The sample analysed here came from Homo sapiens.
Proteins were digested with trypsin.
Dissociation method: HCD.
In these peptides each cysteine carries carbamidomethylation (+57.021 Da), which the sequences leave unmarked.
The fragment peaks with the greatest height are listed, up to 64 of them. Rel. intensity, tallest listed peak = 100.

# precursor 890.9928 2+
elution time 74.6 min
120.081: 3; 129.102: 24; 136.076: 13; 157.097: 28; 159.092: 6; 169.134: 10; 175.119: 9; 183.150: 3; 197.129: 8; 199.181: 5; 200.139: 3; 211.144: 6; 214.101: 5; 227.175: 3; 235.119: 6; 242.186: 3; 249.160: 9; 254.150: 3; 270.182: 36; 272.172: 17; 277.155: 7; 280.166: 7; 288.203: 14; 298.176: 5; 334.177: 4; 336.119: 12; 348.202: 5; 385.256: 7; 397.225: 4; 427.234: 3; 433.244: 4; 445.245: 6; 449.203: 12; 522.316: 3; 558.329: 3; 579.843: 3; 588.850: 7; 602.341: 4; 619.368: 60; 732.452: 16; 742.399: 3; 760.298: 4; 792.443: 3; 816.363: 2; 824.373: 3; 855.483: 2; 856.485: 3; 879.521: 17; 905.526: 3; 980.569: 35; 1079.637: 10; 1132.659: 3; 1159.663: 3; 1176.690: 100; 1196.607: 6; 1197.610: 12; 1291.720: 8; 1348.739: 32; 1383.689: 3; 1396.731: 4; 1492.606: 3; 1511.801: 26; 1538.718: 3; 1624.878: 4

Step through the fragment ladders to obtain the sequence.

The precursor appears at m/z 890.9928 with charge 2+; its neutral mass is 1779.971 Da.

y ladder, starting at 19.018 for water plus a proton, read from the C-terminus:
y1 175.119: +156.101 = R
y2 272.172: +97.053 = P
y3 385.256: +113.084 = L/I
y4 522.316: +137.060 = H
y5 619.368: +97.052 = P
y6 732.452: +113.084 = L/I
y7 879.521: +147.069 = F
y8 980.569: +101.048 = T
y9 1079.637: +99.068 = V
y10 1176.690: +97.053 = P
y11 1291.720: +115.030 = D
y12 1348.739: +57.019 = G
y13 1511.801: +163.062 = Y
y14 1624.878: +113.077 = L/I
How far from the last y ion to MH+? 156.10 = possibly R, or G + V

b series, reading in from the N-terminus, initial value a proton (1.007):
b? 157.097: +156.090 = possibly R, or G + V
b? 270.182: +113.085 = L/I
b? 433.244: +163.062 = Y
b? 1396.731: +963.487 = an unread stretch
Step from the final b ion to the whole peptide (MH+ - H2O): 366.24 = an unread stretch

What the steps support is [gap 156.090]LYGDPVTFLPHLPR; they leave the rest open. Mass does not tell L from I, so L stands for either.

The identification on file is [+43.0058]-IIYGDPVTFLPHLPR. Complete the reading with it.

156.090 = [+43.0058]-I (calculated 156.090)
Peptide mass: 1779.967 Da (calculated).

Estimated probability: 99%
Peak identities:
- 120.081: imm. F
- 129.102: a1
- 136.076: imm. Y
- 157.097: b1
- 169.134: int. PV-CO
- 175.119: y1
- 183.150: int. LP-CO
- 197.129: int. PV
- 211.144: int. LP
- 235.119: int. PH
- 242.186: a2
- 249.160: int. IY-CO
- 270.182: b2
- 272.172: y2
- 277.155: int. IY
- 280.166: int. PVT-H2O
- 298.176: int. PVT
- 334.177: int. IYG
- 336.119: int. YGD
- 348.202: int. LPH
- 385.256: y3
- 433.244: b3
- 445.245: int. PVTF
- 449.203: int. IYGD
- 522.316: y4
- 558.329: int. PVTFL
- 579.843: y10-H2O 2+
- 588.850: y10 2+
- 602.341: y5-NH3
- 619.368: y5
- 732.452: y6
- 879.521: y7
- 980.569: y8
- 1079.637: y9
- 1159.663: y10-NH3
- 1176.690: y10
- 1291.720: y11
- 1348.739: y12
- 1396.731: b12
- 1511.801: y13
- 1624.878: y14